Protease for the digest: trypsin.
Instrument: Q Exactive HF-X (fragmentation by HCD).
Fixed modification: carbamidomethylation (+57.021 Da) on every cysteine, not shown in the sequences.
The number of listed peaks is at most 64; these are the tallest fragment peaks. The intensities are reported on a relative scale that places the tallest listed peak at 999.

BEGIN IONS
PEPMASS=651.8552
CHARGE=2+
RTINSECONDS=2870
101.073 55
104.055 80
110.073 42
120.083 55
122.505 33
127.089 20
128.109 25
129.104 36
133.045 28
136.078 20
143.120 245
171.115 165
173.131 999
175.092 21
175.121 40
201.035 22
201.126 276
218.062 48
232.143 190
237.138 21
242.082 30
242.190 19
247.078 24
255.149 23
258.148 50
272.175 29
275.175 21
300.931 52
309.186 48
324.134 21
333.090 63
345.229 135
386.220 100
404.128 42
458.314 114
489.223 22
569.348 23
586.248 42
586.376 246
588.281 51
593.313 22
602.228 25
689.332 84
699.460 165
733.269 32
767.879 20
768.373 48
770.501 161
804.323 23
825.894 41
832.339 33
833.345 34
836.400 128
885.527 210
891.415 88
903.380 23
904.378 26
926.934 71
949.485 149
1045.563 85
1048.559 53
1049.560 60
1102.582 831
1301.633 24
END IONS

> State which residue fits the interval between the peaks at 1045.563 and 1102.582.
The difference is 57.019, which corresponds to glycine (G), residue mass 57.021.

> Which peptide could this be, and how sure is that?
1. TVGCDAIQIIGR (99%)

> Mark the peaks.
173.131,a2
1102.582,y10
201.126,b2
586.376,y5
885.527,y8
232.143,y2
699.460,y6
770.501,y7
345.229,y3
458.314,y4
1045.563,y9
333.090,internal GCD
101.073,immonium Q
258.148,b3
218.062,internal GC
404.128,internal GCDA
175.121,y1
133.045,immonium C(cam)
569.348,y5-NH3
Likely co-fragmented peptide: VAMDYADHVIFTSDNPR (3+), giving b2 171.115, y2 272.175, y3 386.220, y5 588.281, y6 689.332, y7 836.400, b8 903.380, y8 949.485, y9 1048.559